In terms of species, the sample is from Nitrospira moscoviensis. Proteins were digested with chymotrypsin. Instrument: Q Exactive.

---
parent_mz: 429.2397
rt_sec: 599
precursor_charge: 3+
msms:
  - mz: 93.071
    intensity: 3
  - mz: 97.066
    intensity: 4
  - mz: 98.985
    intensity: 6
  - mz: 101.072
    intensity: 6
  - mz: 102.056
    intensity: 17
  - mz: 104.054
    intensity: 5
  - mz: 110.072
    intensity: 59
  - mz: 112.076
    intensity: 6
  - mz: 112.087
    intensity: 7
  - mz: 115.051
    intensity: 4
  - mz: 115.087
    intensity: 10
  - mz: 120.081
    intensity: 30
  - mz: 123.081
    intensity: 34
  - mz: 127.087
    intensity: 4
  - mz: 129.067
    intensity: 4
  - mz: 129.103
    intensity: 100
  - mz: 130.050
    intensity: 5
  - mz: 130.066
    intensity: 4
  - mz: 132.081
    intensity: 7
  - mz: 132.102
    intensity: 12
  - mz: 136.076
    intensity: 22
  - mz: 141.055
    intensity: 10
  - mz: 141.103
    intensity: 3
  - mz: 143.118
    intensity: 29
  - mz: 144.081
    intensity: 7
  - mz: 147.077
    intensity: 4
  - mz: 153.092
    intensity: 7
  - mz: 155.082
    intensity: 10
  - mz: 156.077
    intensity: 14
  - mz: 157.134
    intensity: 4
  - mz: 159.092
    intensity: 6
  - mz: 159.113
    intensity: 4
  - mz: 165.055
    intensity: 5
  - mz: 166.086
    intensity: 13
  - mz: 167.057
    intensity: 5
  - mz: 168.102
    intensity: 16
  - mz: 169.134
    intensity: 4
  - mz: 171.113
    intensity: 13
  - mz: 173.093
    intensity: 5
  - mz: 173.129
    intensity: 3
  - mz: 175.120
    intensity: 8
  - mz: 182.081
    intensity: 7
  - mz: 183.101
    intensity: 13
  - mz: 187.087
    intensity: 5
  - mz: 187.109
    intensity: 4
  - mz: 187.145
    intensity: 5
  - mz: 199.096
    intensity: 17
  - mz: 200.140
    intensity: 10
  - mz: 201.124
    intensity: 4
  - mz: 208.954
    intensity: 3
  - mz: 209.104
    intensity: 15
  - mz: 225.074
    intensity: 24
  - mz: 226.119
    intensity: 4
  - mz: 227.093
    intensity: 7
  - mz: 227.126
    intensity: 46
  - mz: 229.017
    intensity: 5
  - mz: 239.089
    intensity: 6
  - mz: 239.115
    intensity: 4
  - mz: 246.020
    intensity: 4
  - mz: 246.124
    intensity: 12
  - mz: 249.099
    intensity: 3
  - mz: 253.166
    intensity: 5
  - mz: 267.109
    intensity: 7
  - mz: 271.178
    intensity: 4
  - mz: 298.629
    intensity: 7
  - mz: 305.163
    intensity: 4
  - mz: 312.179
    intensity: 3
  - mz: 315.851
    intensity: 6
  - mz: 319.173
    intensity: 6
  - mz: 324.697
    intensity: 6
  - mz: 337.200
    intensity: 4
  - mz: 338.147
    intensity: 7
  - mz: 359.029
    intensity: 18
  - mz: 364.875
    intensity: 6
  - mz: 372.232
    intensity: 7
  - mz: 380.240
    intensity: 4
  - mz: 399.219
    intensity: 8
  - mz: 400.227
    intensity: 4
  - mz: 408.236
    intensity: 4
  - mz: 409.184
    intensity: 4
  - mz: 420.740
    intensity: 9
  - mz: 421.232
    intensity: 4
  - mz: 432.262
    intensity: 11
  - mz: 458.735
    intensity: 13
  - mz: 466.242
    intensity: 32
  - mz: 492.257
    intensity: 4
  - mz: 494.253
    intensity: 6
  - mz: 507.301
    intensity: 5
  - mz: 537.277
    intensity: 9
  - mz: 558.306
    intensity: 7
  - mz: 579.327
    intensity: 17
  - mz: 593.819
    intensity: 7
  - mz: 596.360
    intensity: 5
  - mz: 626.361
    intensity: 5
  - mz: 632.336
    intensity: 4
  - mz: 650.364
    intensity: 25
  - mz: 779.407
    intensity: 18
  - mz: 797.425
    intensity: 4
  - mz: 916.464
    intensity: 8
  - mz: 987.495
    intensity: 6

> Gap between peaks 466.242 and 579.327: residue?
The peaks are 113.085 apart, matching leucine or isoleucine (L/I) with residue mass 113.084.

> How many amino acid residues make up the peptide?
The peptide is 12 residues long.

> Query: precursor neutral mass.
1284.697 Da, i.e. (m/z − 1.00728) × 3.

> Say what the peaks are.
166.086: y1, 466.242: y4, 579.327: y5, 650.364: y6, 779.407: y7, 916.464: y8, 458.735: y8²⁺, 987.495: y9, 494.253: y9²⁺, 558.306: y10²⁺, 593.819: y11²⁺, 171.113: b2, 507.301: b5, 305.163: y2-NH3, 141.103: b3-H2O²⁺, 143.118: a2, 271.178: internal-AKA, 337.200: internal-KAH, 338.147: internal-AHE, 408.236: internal-AKAH, 409.184: internal-AHEA, 102.056: immonium E, 110.072: immonium H, 112.087: immonium R-NH3, 120.081: immonium F

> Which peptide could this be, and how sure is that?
{"VAKAHEALGSRF": 0.99}

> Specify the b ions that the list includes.
b2 and b5.

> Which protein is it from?
ATP-citrate lyase, beta subunit (aclB, A0A0K2G827), residues 48 to 59.

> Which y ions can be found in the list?
y1, y4, y5, y6, y7, y8, y9, y10 and y11.